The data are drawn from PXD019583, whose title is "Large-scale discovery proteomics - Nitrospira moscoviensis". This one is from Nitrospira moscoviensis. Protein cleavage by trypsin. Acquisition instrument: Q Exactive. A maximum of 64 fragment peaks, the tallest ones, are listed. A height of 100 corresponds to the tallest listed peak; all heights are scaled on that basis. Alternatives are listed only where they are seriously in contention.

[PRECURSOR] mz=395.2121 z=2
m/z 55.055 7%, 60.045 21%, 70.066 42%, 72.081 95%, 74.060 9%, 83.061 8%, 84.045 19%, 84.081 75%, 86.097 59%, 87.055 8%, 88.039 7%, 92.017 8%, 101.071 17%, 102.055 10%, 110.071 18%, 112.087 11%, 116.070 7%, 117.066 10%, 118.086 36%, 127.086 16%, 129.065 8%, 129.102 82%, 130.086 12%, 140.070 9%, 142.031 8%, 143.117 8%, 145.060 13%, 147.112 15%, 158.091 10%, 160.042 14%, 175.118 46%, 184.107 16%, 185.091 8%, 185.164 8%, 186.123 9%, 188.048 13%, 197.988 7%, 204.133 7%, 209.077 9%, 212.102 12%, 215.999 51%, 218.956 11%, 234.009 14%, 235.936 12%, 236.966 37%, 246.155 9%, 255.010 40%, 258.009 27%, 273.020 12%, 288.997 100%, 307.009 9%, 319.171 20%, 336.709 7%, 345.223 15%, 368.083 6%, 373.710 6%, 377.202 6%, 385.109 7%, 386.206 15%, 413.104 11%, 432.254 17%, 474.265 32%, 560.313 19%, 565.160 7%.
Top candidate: QTGALSGR
Confidence: 95%
Molecular formula: C31H56N12O12; Monoisotopic mass: 788.4141 Da; Precursor error: -5.6 ppm; Matched intensity: 21%; Protein match: Putative Outer membrane protein, OmpA/MotB family (NITMOv2_0198, A0A0K2G6R5); Stretches of unproven order: Q1-T2, G3-A4, S6-G7
Peak annotations: 86.097 -> L/I immonium, 175.118 -> y1, 60.045 -> S immonium, 319.171 -> y3, 84.045 -> Q-NH3 immonium, 560.313 -> y6, 101.071 -> a1, 432.254 -> y4, 386.206 -> prec-H2O++, 212.102 -> b2-H2O, 112.087 -> R-NH3 immonium, 158.091 -> y1-NH3, 74.060 -> T immonium